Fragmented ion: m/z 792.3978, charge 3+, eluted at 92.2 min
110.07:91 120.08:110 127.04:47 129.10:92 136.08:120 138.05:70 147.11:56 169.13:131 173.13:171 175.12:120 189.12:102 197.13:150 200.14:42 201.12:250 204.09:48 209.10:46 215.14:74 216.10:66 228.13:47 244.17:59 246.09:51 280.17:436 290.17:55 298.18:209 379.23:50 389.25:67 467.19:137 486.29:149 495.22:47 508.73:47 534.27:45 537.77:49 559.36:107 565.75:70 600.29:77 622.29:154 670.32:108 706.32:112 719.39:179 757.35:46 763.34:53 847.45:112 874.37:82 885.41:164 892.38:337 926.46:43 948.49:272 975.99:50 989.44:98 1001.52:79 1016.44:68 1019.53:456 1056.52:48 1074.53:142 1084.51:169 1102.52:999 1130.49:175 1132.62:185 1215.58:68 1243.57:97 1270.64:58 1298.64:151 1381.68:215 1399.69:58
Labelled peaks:
175.12	y1
389.25	y3
508.73	b9++
559.36	y5
565.75	b10++
622.29	b11++
670.32	b6
719.39	y6
757.35	b7
847.45	y7
885.41	b8
948.49	y8
1001.52	y9-H2O
1016.44	b9
1019.53	y9
1130.49	b10
1132.62	y10
1215.58	a11
1243.57	b11
Ranked matches:
  GREPTESQMNLLATQC(+57.02)GLTLR | 0.99
Elemental formula: C97H167N31O34S2; Error: -0.7 ppm; Share of listed intensity explained: 31%; Backbone bonds with an ion: 13 of 20; Neutral mass: 2374.172 Da

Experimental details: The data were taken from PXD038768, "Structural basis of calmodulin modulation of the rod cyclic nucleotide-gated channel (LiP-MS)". The sample was prepared from Bos taurus. The sample: material: rod outer segment membranes. Digest: trypsin. Instrument: Orbitrap Exploris 480; fragmentation: HCD.